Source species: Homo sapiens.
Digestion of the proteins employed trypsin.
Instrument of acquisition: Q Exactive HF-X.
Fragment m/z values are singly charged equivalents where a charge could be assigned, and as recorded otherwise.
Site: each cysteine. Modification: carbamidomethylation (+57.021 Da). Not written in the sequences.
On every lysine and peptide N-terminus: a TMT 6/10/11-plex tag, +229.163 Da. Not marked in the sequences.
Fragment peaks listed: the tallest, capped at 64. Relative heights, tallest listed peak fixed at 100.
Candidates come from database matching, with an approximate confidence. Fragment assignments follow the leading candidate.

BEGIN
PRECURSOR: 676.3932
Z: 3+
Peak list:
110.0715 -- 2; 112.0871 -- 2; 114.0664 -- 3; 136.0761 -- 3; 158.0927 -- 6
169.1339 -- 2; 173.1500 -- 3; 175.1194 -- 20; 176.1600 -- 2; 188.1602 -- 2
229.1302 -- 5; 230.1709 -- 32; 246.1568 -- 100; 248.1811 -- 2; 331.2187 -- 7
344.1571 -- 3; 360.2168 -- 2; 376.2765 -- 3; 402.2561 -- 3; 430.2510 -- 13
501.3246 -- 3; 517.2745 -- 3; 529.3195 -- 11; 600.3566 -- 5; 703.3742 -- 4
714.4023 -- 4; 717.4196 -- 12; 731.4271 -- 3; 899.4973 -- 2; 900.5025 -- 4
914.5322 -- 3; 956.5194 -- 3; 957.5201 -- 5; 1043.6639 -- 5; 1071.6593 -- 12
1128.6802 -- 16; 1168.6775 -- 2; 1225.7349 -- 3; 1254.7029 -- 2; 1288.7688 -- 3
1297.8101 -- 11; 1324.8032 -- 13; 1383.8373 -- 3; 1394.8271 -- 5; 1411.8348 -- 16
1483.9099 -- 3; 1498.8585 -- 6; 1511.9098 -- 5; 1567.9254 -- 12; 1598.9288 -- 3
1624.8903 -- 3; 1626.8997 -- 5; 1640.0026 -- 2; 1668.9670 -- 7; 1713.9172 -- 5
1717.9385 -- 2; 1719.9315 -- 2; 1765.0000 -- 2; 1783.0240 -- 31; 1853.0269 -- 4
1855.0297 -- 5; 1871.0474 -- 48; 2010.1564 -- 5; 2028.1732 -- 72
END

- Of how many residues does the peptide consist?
  The peptide is 16 residues long.

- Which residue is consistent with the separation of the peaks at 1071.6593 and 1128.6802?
  The step is 57.0209; glycine (G) has residue mass 57.0215 and matches it.

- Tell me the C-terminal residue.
  The residue is arginine (R).

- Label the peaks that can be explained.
  175.1194 y1 +R; 246.1568 y2 +A; 517.2745 y5 +GVD; 703.3742 y7 +SV; 899.4973 y9 +PV; 956.5194 y10 +G; 1498.8585 y13 +ANK; 1668.9670 y15 +AV; 430.2510 b2 +EA; 529.3195 b3 +V; 600.3566 b4 +A; 714.4023 b5 +N; 1071.6593 b6 +K; 1128.6802 b7 +G; 1225.7349 b8 +P; 1324.8032 b9 +V; 1411.8348 b10 +S; 1567.9254 b12 +VG; 158.0927 y1-NH3; 229.1302 y2-NH3; 344.1571 y3-NH3; 1765.0000 b14-NH3; 331.2187 a1; 402.2561 a2; 501.3246 a3; 1043.6639 a6; 1383.8373 a10; 112.0871 imm. R-NH3; 230.1709 tag ion

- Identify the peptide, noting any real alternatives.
  EAVANKGPVSVGVDAR
Assignment confidence: 99%
Could also be: none